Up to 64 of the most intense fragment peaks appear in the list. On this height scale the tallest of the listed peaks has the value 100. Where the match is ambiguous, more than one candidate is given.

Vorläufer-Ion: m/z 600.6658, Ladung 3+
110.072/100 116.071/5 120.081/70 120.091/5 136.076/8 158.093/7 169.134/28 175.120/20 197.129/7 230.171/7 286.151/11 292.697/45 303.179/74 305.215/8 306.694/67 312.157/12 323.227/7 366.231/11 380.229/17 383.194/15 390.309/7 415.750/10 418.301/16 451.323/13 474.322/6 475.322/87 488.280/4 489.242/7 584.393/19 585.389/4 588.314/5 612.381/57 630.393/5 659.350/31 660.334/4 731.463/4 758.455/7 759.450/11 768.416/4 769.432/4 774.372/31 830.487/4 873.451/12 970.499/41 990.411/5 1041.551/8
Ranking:
1. (tmtpro)-LGHFAPVDAVADQR	99%
PTMs: a TMTpro tag on the N-terminus | Calculated monoisotopic mass: 1798.9651 Da | From protein: Ribosomal oxygenase 1 (Riox1, Q9JJF3) | Location: 450-463 | Organism: Mus musculus | Measured neutral mass: 1798.976 Da | Order taken from the database: A11-D12
Assignments: y1 at 175.120; y2 at 303.179; y4 at 489.242; y5 at 588.314; y6 at 659.350; y7 at 774.372; y8 at 873.451; y9 at 970.499; b1 at 418.301; b2 at 475.322; b3 at 612.381; b3(2+) at 306.694; b4 at 759.450; b4(2+) at 380.229; b5 at 830.487; b5(2+) at 415.750; y1-NH3 at 158.093; y2-NH3 at 286.151; a1 at 390.309; int. PV-CO at 169.134; int. PV at 197.129; int. PVD at 312.157; int. APVD at 383.194; imm. H at 110.072; imm. F at 120.081; tag ion at 305.215

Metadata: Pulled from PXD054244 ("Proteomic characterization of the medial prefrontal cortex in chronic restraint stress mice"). This one is from Mus musculus. The protease here was trypsin. Source instrument: Orbitrap Fusion Lumos.